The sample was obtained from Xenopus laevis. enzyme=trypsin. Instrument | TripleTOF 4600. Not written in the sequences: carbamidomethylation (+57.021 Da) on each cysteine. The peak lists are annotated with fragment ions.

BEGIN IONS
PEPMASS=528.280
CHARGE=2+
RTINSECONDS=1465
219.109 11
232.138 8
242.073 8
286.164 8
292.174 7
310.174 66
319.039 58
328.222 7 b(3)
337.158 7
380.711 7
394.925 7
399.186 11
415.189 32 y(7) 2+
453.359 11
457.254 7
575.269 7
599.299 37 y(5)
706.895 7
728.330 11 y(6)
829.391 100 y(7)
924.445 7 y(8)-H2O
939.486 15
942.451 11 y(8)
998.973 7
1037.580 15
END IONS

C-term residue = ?
Arginine, i.e. R.

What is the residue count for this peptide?
Number of residues: 9.

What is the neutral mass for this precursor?
The calculation (m/z − 1.00728) × 2 returns 1054.545 Da.

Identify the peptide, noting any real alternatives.
LITEEASHR
How sure: almost certain
Alternative assignments: none

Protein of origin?
Isocitrate dehydrogenase [NAD] subunit, mitochondrial (idh3a.L, A0A8J0URS2), residues 186 to 194; it is shared, with other genes numbering 1.

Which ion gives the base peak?
That peak, m/z 829.391, is y(7): the last 7 residues (TEEASHR), charge 1+.

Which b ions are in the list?
b3.

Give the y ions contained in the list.
y5, y6, y7 and y8.